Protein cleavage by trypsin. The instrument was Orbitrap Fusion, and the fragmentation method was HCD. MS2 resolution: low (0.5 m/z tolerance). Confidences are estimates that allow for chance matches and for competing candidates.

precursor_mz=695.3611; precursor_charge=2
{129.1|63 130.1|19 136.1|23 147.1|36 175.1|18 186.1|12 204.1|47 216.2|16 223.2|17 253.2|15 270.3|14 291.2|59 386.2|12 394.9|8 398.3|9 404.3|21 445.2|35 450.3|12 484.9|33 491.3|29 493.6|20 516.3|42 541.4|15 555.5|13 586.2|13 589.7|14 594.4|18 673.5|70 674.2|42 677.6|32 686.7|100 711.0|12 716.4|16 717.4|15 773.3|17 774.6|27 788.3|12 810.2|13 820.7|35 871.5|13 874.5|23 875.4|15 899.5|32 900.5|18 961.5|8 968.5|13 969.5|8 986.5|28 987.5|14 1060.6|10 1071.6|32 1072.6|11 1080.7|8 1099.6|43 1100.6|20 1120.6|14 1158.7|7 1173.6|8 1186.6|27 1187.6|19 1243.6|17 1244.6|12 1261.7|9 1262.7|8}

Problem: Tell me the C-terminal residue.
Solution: K = lysine.

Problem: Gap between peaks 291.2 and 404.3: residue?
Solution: The residue mass of leucine or isoleucine (L/I) is 113.1, which matches the gap of 113.1.

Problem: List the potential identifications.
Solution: LRMDTGPQSLSGK, 99%

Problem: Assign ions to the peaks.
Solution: 147.1 y1, 204.1 y2, 291.2 y3, 404.3 y4, 491.3 y5, 716.4 y7, 874.5 y9, 1120.6 y11, 270.3 b2, 516.3 b4, 674.2 b6, 899.5 b8, 450.3 b8++, 986.5 b9, 1099.6 b10, 1186.6 b11, 1243.6 b12, 129.1 y1-H2O, 186.1 y2-H2O, 253.2 b2-NH3, 968.5 b9-H2O, 1158.7 a11, 386.2 b7++ or y4-H2O, 686.7 parent-H2O++, 875.4 y9 M+1, 900.5 b8 M+1, 987.5 b9 M+1, 1100.6 b10 M+1, 1187.6 b11 M+1, 1244.6 b12 M+1

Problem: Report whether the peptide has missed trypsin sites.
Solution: Missed after R2; count 1.

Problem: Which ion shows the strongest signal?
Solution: Identity of m/z 686.7: parent-H2O++ - the whole peptide after loss of water.